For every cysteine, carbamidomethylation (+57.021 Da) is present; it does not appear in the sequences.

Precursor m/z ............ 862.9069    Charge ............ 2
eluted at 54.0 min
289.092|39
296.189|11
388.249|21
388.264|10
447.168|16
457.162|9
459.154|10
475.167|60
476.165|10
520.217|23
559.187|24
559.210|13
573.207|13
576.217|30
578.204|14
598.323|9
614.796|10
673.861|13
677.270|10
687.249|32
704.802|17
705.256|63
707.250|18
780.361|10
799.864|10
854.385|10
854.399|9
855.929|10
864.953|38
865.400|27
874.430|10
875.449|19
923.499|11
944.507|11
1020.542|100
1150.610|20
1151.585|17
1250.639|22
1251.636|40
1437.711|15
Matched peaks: y4 388.249, y8 923.499, y9 1020.542, y11 1250.639, b2 289.092, b3 475.167, b4 576.217, b5 705.256, b3-H2O 457.162, b4-NH3 559.187, b5-H2O 687.249, parent-NH3 2+ 854.385, internal PYCV 520.217
Top hit: CQWTEPYCVIAAVK
Probability correct: 0.90
Other possibilities: none close
PTMs: only the fixed ones
Bond coverage: 6 of 13
Neutral mass: 1723.799 Da
Residues whose order the peaks leave open: C1-Q2, Y7-I10, A11-K14

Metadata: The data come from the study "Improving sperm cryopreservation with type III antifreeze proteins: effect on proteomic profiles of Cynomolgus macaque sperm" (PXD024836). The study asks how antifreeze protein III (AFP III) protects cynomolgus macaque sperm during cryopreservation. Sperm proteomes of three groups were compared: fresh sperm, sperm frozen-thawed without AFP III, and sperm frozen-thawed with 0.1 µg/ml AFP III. Experimental condition: organism: Macaca fascicularis; material: sperm. Peptides were produced with trypsin as the protease. The instrument used was timsTOF Pro.